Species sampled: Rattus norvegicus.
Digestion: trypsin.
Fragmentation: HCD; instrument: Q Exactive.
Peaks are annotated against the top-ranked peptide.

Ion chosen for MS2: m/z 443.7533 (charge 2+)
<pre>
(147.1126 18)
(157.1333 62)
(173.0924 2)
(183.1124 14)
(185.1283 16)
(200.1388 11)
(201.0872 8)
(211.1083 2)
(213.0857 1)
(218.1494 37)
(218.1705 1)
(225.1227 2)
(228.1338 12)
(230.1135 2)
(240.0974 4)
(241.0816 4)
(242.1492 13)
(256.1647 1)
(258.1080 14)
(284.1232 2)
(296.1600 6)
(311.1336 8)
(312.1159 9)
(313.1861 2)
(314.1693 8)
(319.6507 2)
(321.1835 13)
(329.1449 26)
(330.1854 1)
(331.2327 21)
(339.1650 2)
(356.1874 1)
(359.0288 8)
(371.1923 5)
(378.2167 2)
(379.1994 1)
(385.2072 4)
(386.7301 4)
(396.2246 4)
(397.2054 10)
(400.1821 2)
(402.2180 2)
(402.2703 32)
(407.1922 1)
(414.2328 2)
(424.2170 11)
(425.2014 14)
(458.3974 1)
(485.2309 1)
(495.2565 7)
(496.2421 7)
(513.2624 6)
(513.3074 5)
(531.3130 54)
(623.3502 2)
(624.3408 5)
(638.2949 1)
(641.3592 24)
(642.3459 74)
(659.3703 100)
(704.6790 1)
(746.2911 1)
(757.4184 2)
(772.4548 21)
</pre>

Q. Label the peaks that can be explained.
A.
147.1126 y1
218.1494 y2
331.2327 y3
402.2703 y4
531.3130 y5
659.3703 y6
330.1854 y6++
772.4548 y7
386.7301 y7++
228.1338 b2
485.2309 b4
641.3592 y6-H2O
642.3459 y6-NH3
321.1835 y6-H2O++
378.2167 y7-NH3++
339.1650 b3-NH3
200.1388 a2
157.1333 internal-AL-CO
173.0924 internal-EA-CO
185.1283 internal-AL
201.0872 internal-EA
230.1135 internal-QE-CO
240.0974 internal-QE-H2O
242.1492 internal-IQ
256.1647 internal-ALA
258.1080 internal-QE
296.1600 internal-EAL-H2O
311.1336 internal-QEA-H2O
314.1693 internal-EAL
329.1449 internal-QEA
371.1923 internal-IQE
385.2072 internal-EALA

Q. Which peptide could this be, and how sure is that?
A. {"(+43.01)-AIQEALAK": "very likely, 85%"}

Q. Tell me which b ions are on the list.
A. b2 and b4.

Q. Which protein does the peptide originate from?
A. Eukaryotic translation initiation factor 5B (Eif5b, B2GUV7), residues 342 to 349 (shared; other genes: 2).

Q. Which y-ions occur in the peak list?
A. y1, y2, y3, y4, y5, y6 and y7.